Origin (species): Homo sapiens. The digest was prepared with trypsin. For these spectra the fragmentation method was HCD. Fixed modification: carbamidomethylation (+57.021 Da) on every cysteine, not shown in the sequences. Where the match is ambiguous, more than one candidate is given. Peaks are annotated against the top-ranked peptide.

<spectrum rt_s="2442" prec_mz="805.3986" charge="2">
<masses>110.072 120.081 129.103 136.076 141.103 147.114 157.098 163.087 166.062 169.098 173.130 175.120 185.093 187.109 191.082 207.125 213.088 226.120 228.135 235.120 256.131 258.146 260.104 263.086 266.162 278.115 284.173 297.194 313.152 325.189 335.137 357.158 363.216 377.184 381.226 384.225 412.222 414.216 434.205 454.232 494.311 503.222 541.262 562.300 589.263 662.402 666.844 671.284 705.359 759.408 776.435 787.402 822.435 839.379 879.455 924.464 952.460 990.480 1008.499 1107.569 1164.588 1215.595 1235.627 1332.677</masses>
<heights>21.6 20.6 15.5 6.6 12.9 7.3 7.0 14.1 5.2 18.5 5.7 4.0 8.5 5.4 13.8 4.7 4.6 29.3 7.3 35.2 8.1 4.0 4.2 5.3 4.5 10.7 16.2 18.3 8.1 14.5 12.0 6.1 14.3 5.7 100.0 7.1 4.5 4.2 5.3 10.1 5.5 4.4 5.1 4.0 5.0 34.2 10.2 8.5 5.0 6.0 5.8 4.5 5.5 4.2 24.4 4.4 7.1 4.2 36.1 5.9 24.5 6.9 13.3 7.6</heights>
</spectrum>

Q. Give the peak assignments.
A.
y1 147.114
y2 284.173
y3 381.226
y4 494.311
y6 662.402
y7 822.435
y8 879.455
y9 1008.499
y10 1107.569
y11 1164.588
y12 1235.627
y13 1332.677
y13^2 666.844
b1 191.082
b2 278.115
y1-18 129.103
y2-18 266.162
y3-18 363.216
y9-18 990.480
b2-18 260.104
b3-18 357.158
a1 163.087
PA-28 internal 141.103
GV internal 157.098
PA internal 169.098
SP internal 185.093
PH-28 internal 207.125
PAG internal 226.120
AGV internal 228.135
PH internal 235.120
SPA internal 256.131
SPAG internal 313.152
PAGV internal 325.189
PAGVE internal 454.232
immonium H 110.072
immonium F 120.081

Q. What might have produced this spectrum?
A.
1. [Carbamyl]-FSPAGVEGCPALPHK	confident

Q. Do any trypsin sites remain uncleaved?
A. Zero.

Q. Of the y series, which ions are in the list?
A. y1, y2, y3, y4, y6, y7, y8, y9, y10, y11, y12 and y13.

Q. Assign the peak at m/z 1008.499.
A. Assignment for m/z 1008.499: y9, i.e. the last 9 residues (EGCPALPHK), charge 1+.